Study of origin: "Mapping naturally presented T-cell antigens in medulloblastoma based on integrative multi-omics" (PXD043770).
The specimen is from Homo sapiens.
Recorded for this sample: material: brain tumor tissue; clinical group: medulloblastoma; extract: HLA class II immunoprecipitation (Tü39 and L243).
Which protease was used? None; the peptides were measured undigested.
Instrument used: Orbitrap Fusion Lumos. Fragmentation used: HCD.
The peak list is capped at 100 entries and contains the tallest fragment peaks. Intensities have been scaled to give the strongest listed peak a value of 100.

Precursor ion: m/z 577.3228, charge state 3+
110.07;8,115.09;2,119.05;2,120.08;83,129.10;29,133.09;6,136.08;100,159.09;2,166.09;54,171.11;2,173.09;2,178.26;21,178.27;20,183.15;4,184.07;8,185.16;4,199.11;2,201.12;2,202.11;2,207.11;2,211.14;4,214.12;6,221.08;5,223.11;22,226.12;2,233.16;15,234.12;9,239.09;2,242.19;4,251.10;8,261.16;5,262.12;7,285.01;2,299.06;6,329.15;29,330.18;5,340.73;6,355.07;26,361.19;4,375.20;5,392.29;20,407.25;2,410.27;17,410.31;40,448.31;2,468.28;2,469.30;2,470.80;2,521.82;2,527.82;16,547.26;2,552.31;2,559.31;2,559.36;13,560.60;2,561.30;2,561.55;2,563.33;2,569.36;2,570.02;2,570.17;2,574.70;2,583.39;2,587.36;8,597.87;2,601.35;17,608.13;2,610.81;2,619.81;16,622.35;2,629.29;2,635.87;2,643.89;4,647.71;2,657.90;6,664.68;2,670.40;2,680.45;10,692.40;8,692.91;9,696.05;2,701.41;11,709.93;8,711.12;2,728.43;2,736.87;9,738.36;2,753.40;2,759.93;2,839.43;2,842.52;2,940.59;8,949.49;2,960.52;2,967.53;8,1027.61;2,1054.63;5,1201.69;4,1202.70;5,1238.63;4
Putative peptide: IKKAGTELVNFLSYF
Posterior probability: 99%
Other candidates: none
PTMs: none | Elemental formula: C83H128N18O22 | Theoretical neutral mass: 1728.9451 Da | Mass error: +0.9 ppm | Intensity explained: 53% | Bonds covered: 8 of 14 | Protein: Apolipoprotein A-II (APOA2, P02652) | Neutral mass: 1728.947 Da
Annotation: F immonium (120.08); Y immonium (136.08); y(1) (166.09); int(LS) (201.12); int(VN) (214.12); int(SY-28) (223.11); int(FL-28) (233.16); int(NF-28) (234.12); b(2) (242.19); int(SY) (251.10); int(FL) (261.16); int(NF) (262.12); y(2) (329.15); int(VNF) (361.19); int(NFL) (375.20); b(9)^2 (470.80); b(10)^2 (527.82); b(11)^2 (601.35); b(12)^2 (657.90); b(13)-18^2 (692.40); b(13)-18^2 M+1 (692.91); b(13)^2 (701.41); b(7) (728.43); b(9) (940.59); b(10) (1054.63); b(11) (1201.69); b(11) M+1 (1202.70)